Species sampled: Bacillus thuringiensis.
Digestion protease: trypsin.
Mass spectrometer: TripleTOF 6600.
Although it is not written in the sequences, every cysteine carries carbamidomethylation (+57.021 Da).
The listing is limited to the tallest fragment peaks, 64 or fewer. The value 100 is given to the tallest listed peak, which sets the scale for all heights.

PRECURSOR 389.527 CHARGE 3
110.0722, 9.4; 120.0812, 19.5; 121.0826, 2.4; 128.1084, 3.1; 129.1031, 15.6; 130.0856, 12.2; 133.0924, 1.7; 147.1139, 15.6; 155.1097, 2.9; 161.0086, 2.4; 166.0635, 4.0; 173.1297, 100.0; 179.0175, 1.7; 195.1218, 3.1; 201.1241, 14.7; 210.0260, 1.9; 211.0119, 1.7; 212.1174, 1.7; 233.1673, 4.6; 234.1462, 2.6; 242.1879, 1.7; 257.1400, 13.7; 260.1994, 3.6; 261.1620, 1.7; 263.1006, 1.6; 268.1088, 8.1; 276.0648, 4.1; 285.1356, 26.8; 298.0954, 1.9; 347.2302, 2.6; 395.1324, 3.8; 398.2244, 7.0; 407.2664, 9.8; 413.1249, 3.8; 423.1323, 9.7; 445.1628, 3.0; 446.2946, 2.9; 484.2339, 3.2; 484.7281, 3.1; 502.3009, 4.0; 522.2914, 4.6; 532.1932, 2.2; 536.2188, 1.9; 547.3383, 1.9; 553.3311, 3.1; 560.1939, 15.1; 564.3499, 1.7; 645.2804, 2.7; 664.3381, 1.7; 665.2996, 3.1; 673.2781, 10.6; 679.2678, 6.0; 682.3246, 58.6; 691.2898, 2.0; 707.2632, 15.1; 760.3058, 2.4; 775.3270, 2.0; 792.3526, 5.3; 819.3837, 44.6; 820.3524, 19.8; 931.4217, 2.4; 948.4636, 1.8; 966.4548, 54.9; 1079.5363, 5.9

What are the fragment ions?
y1+ +K: 147.1139
y2+ +L: 260.1994
y3+ +F: 407.2664
y4+ +D: 522.2914
y5+ +C: 682.3246
y6+ +H: 819.3837
y7+ +F: 966.4548
y8+ +L: 1079.5363
b2+ +SL: 201.1241
b5+ +FHC: 645.2804
b6+ +D: 760.3058
y1-H2O+: 129.1031
y1-NH3+: 130.0856
y2-H2O+: 242.1879
y5-NH3+: 665.2996
a2+: 173.1297
internal-LF-CO: 233.1673
internal-FH-CO: 257.1400
internal-LF: 261.1620
internal-CD: 276.0648
internal-FH: 285.1356
internal-HC: 298.0954
internal-HCD: 413.1249
internal-CDF: 423.1323
internal-FHC: 445.1628
internal-CDFL: 536.2188
internal-FHCD: 560.1939
H immonium: 110.0722
F immonium: 120.0812
F immonium isotope: 121.0826

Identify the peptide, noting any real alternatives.
SLFHCDFLK
Confidence: confident